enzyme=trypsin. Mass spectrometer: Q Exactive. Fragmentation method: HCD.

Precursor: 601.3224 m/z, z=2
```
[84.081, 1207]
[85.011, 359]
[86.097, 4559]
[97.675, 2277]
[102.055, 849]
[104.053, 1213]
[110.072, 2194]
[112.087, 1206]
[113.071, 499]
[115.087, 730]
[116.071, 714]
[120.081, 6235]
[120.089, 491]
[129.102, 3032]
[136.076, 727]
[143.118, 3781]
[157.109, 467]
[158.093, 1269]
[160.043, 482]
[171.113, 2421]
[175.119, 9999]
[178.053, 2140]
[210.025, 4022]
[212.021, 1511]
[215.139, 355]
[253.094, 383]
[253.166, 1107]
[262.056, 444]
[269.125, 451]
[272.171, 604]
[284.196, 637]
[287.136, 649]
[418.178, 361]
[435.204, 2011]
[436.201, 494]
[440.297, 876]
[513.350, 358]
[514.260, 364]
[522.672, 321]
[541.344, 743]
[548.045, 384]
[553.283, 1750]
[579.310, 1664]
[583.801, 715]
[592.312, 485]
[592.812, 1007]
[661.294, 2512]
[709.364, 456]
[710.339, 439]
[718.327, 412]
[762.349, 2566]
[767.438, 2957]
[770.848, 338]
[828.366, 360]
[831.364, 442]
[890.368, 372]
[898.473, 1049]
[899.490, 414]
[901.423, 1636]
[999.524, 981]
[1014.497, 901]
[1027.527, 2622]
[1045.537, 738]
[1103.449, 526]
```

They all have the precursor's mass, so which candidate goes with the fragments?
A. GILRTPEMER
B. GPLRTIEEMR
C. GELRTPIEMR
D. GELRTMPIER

The answer is GILRTPEMER, option A. Match counts for b and y ions: 12 for A, 5 for B, 5 for C and 4 for D.

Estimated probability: 99%
Assignments:
86.10	L/I immonium
102.06	E immonium
104.05	M immonium
112.09	R-NH3 immonium
143.12	a2
157.11	y1-H2O
158.09	y1-NH3
171.11	b2
175.12	y1
284.20	b3
287.14	y2-NH3
418.18	y3-NH3
435.20	y3
440.30	b4
513.35	a5
514.26	b9++
541.34	b5
592.31	prec-H2O++
592.81	prec-NH3++
661.29	y5
762.35	y6
767.44	b7
898.47	b8
901.42	y7-NH3
999.52	a9
1014.50	y8-NH3
1027.53	b9